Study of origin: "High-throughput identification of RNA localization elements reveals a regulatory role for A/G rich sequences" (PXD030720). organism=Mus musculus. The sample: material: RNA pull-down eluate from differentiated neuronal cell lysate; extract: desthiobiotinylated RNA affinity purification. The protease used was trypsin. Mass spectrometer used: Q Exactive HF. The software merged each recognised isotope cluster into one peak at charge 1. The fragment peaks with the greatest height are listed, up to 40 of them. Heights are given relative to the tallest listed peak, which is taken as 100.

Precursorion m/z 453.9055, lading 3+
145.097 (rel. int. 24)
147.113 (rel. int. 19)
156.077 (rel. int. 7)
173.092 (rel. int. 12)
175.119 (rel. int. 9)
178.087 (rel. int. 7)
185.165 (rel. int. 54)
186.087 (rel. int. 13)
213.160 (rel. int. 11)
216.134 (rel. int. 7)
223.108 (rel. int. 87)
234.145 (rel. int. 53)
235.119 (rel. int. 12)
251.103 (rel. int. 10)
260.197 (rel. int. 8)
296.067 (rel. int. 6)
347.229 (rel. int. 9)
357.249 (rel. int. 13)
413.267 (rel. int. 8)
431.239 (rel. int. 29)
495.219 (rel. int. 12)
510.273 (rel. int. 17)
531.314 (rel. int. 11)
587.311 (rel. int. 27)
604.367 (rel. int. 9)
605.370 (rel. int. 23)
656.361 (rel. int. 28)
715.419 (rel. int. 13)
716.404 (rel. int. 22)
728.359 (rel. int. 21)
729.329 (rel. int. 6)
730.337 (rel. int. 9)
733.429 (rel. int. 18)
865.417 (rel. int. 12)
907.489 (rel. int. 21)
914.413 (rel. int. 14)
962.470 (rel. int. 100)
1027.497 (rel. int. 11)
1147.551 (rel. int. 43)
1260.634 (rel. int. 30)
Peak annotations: 147.113 is y1, 185.165 is a2, 186.087 is internal-GQ, 213.160 is b2, 216.134 is y2-H2O, 234.145 is y2, 235.119 is internal-PH, 495.219 is internal-HELD, 728.359 is y6, 729.329 is internal-PHHELD, 865.417 is y7, 962.470 is y8, 1147.551 is y10, 1260.634 is y11
Proposed sequence: VLGQPHHELDSK 0.99
Mods: none
Chemical formula: C59H94N18O19
Error: +0.3 ppm
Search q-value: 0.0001
Measured neutral mass: 1358.695 Da